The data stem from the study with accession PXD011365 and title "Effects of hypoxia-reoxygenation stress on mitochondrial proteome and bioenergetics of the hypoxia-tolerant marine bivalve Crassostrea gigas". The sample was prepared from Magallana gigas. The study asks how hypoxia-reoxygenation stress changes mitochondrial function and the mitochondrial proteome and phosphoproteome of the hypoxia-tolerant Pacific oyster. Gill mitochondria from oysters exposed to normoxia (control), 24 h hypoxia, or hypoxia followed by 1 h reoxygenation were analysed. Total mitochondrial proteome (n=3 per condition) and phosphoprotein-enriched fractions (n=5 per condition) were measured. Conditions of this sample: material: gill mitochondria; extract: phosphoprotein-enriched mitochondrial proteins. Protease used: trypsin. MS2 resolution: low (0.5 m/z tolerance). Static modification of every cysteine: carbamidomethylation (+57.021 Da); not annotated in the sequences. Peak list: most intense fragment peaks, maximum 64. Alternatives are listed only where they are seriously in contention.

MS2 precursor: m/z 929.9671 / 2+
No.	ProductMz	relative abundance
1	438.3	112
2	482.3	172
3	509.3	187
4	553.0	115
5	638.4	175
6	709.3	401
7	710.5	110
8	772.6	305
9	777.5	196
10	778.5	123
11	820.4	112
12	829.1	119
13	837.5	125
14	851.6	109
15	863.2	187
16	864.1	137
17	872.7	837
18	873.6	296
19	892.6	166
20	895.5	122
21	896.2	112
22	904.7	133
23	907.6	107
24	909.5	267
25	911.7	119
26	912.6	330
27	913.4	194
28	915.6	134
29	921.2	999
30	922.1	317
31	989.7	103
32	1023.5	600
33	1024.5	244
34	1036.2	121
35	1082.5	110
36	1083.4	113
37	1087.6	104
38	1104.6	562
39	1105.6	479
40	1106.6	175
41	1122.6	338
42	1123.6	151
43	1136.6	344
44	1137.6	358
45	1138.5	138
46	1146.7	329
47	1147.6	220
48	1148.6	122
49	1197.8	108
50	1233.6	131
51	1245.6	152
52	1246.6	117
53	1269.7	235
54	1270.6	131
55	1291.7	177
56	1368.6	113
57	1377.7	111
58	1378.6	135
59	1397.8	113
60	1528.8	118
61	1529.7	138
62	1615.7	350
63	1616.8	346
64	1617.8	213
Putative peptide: DSIFYEPRPFYLSPK
Probability correct: 0.90
Chemical formula: C90H127N19O24
Precursor error: -5.6 ppm
Bonds covered: 8 of 14
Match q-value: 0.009
Peak annotations: 553.0 is y_9++, 772.6 is y_12++, 829.1 is y_13++, 851.6 is y_7+, 872.7 is y_14++, 921.2 is precursor-H2O++, 1087.6 is b_9-H2O+ or y_9-NH3+, 1104.6 is y_9+, 1105.6 is y_9+ isotope, 1233.6 is y_10+, 1378.6 is y_11-H2O+, 1397.8 is b_11-H2O+, 1528.8 is b_12+, 1529.7 is b_12+ isotope, 1615.7 is b_13+, 1616.8 is b_13+ isotope